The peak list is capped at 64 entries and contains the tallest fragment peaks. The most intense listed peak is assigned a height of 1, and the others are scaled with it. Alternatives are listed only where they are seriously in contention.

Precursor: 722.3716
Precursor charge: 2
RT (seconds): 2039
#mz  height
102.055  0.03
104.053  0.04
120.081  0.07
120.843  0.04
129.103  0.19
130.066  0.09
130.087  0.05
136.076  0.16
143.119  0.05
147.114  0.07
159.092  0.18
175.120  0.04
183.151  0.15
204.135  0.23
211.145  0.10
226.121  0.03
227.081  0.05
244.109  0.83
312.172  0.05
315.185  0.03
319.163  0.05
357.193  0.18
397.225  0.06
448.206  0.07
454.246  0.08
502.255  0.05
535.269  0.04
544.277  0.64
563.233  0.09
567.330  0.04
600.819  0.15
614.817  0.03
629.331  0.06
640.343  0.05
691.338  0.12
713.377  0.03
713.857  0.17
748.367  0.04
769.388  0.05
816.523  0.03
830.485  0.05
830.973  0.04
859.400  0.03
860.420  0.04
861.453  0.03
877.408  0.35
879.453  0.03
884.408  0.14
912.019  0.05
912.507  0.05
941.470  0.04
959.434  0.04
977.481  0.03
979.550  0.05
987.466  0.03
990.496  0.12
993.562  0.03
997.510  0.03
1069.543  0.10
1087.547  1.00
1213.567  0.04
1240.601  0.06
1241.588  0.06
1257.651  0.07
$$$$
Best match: WGLPIWKDEN[+0.9840]GK [0.99]
Modifications: deamidation on N10 | Formula: C68H98N16O19 | Calculated mass: 1442.7194 Da | Share of listed intensity explained: 75% | Cleavages seen: 10 of 11 | Observed mass: 1442.729 Da
Peak labels: 102.055 = imm E, 129.103 = y1-H2O, 130.087 = y1-NH3, 147.114 = y1, 159.092 = imm W, 183.151 = int(LP-CO), 204.135 = y2, 211.145 = int(LP), 244.109 = b2, 315.185 = int(WK), 319.163 = y3, 357.193 = b3, 397.225 = int(PIW), 448.206 = y4, 454.246 = b4, 535.269 = y9-H2O²⁺, 544.277 = y9²⁺, 563.233 = y5, 567.330 = b5, 600.819 = y10²⁺, 629.331 = y11²⁺, 713.857 = prec-NH3²⁺, 769.388 = int(PIWKDE), 859.400 = y7-H2O, 877.408 = y7, 990.496 = y8, 1069.543 = y9-H2O, 1087.547 = y9, 1240.601 = b10, 1257.651 = y11

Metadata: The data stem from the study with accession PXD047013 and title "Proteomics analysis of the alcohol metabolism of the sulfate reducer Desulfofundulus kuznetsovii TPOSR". Species of origin: Desulfofundulus sp. TPOSR. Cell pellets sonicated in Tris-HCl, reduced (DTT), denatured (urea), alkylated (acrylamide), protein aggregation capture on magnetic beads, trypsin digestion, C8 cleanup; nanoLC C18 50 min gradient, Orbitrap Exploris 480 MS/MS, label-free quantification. The sample: strain: TPOSR (DSM 110707); genome: GCF_011393055.1; material: cells; treatment: lactate (20 mM) as electron donor; time: mid-exponential phase. Digested with trypsin. Spectra were acquired by HCD fragmentation; the instrument was Orbitrap Exploris 480.